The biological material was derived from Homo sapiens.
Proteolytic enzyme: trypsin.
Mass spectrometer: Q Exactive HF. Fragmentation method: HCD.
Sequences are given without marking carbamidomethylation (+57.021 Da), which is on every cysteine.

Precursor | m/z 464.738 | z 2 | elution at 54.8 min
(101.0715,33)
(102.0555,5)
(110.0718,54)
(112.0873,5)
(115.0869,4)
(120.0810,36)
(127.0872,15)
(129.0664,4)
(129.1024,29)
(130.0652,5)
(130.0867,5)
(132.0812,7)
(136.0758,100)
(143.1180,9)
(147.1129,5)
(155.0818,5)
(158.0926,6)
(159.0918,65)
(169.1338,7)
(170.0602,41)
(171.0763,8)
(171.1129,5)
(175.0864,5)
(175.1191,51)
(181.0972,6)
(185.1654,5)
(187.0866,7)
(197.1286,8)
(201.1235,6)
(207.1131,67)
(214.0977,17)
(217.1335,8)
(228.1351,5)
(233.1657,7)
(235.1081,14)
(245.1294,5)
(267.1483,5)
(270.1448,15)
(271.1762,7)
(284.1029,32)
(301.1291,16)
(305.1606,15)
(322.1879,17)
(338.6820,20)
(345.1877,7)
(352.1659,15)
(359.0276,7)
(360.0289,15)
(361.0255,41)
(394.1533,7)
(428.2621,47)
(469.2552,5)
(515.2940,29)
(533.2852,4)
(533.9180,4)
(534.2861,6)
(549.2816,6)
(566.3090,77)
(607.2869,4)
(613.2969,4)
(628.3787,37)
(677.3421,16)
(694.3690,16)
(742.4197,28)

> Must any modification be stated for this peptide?
No modification to report.

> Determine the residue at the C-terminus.
R, arginine.

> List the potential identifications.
{"AYQPFFR": "99%"}

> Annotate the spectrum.
* 101.0715 = imm Q
* 112.0873 = imm R-NH3
* 120.0810 = imm F
* 136.0758 = imm Y
* 158.0926 = y1-NH3
* 175.1191 = y1
* 207.1131 = a2
* 235.1081 = b2
* 305.1606 = y2-NH3
* 322.1879 = y2
* 469.2552 = y3
* 549.2816 = y4-NH3
* 566.3090 = y4
* 607.2869 = b5
* 677.3421 = y5-NH3
* 694.3690 = y5

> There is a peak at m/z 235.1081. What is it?
That peak, m/z 235.1081, is b2: the first 2 residues (AY), charge 1+.

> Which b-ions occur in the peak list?
b2 and b5.

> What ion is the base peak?
m/z: 136.0758 | Ion: imm Y | Description: the immonium ion of tyrosine